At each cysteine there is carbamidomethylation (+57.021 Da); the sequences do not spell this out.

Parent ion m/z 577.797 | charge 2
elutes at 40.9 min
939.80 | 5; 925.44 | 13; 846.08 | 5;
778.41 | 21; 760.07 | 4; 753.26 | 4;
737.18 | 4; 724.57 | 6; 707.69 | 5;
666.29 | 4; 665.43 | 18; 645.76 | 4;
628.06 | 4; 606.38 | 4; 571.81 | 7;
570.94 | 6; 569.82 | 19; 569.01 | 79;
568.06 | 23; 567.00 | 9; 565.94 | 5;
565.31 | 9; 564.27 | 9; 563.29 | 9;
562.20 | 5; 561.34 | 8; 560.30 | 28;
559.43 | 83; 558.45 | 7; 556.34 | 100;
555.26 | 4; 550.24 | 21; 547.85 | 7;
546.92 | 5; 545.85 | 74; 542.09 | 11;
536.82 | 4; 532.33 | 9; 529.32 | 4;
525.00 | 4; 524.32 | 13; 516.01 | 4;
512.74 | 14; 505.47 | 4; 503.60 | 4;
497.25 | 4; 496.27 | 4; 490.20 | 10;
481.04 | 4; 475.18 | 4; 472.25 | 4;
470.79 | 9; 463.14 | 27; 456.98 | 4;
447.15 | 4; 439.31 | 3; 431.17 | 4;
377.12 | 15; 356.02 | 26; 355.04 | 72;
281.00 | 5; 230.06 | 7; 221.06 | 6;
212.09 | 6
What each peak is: 550.24: y4, 665.43: y5, 778.41: y6, 925.44: y7, 463.14: y7++, 512.74: y8++, 230.06: b2, 377.12: b3, 490.20: b4, 212.09: b2-H2O, 472.25: b4-H2O, 569.01: precursor-H2O++, 666.29: y5 isotope
Candidate peptides:
1. [+43.0058]-SVFLDQM[+15.9949]KK (0.85)
Bonds covered: 5 of 8; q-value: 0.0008; Neutral mass: 1153.579 Da; Residues whose order the peaks leave open: Q6-K9

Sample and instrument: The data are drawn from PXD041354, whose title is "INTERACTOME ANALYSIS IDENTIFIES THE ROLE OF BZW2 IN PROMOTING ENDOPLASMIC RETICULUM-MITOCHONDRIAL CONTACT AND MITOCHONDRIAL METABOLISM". Species: Homo sapiens. Recorded for this sample: strain: HEK293; material: cells; genotype: stable BZW2 expression; extract: anti-FLAG immunoprecipitation. The proteins underwent trypsin digestion. Setup: Orbitrap Fusion, CID. Fragment masses are of low resolution, good to about 0.5 m/z.